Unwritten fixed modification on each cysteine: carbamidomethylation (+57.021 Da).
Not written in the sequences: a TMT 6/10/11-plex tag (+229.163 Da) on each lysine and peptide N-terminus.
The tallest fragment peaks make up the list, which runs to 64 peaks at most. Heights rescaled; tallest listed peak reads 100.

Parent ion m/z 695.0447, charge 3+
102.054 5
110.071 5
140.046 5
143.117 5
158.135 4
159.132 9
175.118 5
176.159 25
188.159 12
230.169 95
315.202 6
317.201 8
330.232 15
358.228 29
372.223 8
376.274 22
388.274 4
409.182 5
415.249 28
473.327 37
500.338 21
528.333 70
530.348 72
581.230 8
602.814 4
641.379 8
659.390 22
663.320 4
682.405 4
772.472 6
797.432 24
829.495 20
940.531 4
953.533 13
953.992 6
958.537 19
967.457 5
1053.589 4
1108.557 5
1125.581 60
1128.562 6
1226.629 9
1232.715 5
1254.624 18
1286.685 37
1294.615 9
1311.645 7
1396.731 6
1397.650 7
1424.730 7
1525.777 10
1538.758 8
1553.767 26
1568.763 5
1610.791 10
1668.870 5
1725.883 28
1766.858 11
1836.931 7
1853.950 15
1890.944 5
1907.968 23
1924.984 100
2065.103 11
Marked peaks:
376.274: y1
473.327: y2
530.348: y3
659.390: y4
772.472: y5
829.495: y6
958.537: y7
1286.685: y10
1668.870: y14
1725.883: y15
358.228: b1
415.249: b2
528.333: b3
682.405: b5
797.432: b6
953.533: b7
1125.581: b9
1254.624: b10
1311.645: b11
1424.730: b12
1553.767: b13
1610.791: b14
641.379: y4-H2O
940.531: y7-H2O
1538.758: y13-NH3
1108.557: b9-NH3
1294.615: b11-NH3
330.232: a1
500.338: a3
1226.629: a10
1396.731: a12
1525.777: a13
102.054: immonium E
230.169: tag ion
Top hit: QGLPGDRGDQ(deam)GLEGPK
Conf.: 99%
Close rivals: none
Mods: deamidation on Q10
Chemical formula: C83[13C]8H149N23[15N]2O30
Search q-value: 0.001
Protein: Uncharacterized protein (NEMVEDRAFT_v1g222512, A7T5A0)
Protein positions: 149-164
Observed mass: 2082.112 Da
Stretches of unproven order: P4-G5, G8-D9

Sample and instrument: The analysed material came from Nematostella vectensis. Recorded for this sample: material: decellularized mesoglea (extracellular matrix). Proteins were proteolysed with trypsin. MS/MS acquired on Q Exactive.